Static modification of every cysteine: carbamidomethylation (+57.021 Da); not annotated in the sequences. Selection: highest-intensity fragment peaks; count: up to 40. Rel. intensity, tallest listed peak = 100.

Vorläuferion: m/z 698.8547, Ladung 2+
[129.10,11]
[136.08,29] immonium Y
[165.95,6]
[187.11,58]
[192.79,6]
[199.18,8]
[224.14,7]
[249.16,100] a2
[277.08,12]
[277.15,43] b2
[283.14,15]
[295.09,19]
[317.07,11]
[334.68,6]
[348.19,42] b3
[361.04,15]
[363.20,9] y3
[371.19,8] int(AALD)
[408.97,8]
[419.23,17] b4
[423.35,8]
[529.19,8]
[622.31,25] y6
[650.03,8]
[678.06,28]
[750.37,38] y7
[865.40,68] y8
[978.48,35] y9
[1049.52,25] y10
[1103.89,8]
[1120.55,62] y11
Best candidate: YIAALDQGTTSTR (99%)
Calculated mass: 1395.6994 Da
Precursor mass error: -3.3 ppm
Intensity explained: 67%
Protein match: Glycerol kinase (glpK, A0R726)
Organism: Mycolicibacterium smegmatis
Measured neutral mass: 1395.695 Da

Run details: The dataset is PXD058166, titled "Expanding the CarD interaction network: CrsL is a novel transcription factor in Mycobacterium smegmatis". Sample from Mycolicibacterium smegmatis. FLAG pull-downs were used to find interaction partners of the essential transcription factor CarD and of ApeB in Mycobacterium smegmatis. Eluates from CarD-FLAG, ApeB-FLAG and untagged wild-type strains were analysed at exponential and stationary growth phase, one run each. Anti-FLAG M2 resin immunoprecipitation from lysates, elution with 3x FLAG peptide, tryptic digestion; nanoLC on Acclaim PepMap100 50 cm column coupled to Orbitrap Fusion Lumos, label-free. The sample: material: cells; genotype: CarD-FLAG; treatment: anhydrotetracycline induction; dose: 1 ng/mL anhydrotetracycline; time: stationary phase (24 h); medium: Middlebrook 7H9 with 0.2% glycerol and 0.05% Tween 80; extract: anti-FLAG immunoprecipitation eluate. Proteolysis: trypsin. Instrument and fragmentation method: Orbitrap Fusion Lumos, HCD.